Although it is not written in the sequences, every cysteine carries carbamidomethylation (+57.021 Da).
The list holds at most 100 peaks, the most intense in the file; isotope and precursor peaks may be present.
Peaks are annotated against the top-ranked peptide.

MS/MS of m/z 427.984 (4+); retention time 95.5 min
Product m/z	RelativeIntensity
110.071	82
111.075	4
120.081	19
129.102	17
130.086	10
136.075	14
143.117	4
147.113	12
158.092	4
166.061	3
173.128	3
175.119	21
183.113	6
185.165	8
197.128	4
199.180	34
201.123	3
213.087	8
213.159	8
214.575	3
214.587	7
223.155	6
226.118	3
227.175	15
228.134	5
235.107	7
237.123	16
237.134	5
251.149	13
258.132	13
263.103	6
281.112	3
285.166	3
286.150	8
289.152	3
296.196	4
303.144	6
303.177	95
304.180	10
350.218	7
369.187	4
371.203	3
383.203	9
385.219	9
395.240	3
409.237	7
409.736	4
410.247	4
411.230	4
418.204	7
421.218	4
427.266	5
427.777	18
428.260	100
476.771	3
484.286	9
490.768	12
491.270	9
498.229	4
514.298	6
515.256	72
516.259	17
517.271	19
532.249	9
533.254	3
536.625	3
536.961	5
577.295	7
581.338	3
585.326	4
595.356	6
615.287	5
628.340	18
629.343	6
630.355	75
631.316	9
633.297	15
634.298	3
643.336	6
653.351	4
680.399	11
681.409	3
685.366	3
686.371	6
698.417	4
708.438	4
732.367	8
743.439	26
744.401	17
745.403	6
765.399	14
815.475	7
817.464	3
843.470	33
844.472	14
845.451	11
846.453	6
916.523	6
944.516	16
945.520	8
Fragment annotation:
| m/z | ion |
|---|---|
| 110.071 | imm(H) |
| 111.075 | imm(H) isotope |
| 136.075 | imm(Y) |
| 158.092 | y1-NH3 |
| 175.119 | y1 |
| 185.165 | internal VL-CO |
| 213.087 | internal PD |
| 213.159 | internal VL |
| 223.155 | internal HL-CO |
| 237.123 | a2 |
| 237.134 | internal VH |
| 251.149 | internal HL |
| 258.132 | y4++ |
| 285.166 | y2-H2O |
| 286.150 | y2-NH3 |
| 303.177 | y2 |
| 304.180 | y2 isotope |
| 350.218 | internal LVH |
| 369.187 | internal RPD |
| 383.203 | y6++ |
| 418.204 | y3 |
| 421.218 | b3 |
| 498.229 | y4-NH3 |
| 515.256 | y4 |
| 516.259 | y4 isotope |
| 532.249 | internal YRPD |
| 533.254 | internal YRPD isotope |
| 536.625 | y13+++ |
| 536.961 | y13+++ isotope |
| 615.287 | b5-H2O |
| 628.340 | y5 |
| 629.343 | y5 isotope |
| 633.297 | b5 |
| 634.298 | b5 isotope |
| 732.367 | b6 |
| 765.399 | y6 |
| 845.451 | b7 |
| 846.453 | b7 isotope |
| 916.523 | a8 |
| 944.516 | b8 |
| 945.520 | b8 isotope |
Match: TYRPDVLVHLPDQR, secure, 99%
Formula: C76H121N23O22 | Calculated monoisotopic mass: 1707.9057 Da | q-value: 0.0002 | Observed mass: 1707.907 Da | Order taken from the database: Y2-R3, P4-D5

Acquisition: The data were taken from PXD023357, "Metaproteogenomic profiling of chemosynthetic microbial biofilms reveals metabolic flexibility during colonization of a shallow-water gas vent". Conditions of this sample: organism: microbial mat metagenome (Epsilon- and Gammaproteobacteria); material: filamentous microbial biofilm; setting: shallow-water marine gas vent, about 3 m depth; extract: total protein, Laemmli buffer and urea, in-gel trypsin digest; method: label-free nanoLC-MS/MS, C18, Q Exactive HF, data-dependent acquisition. Digestion protease: trypsin.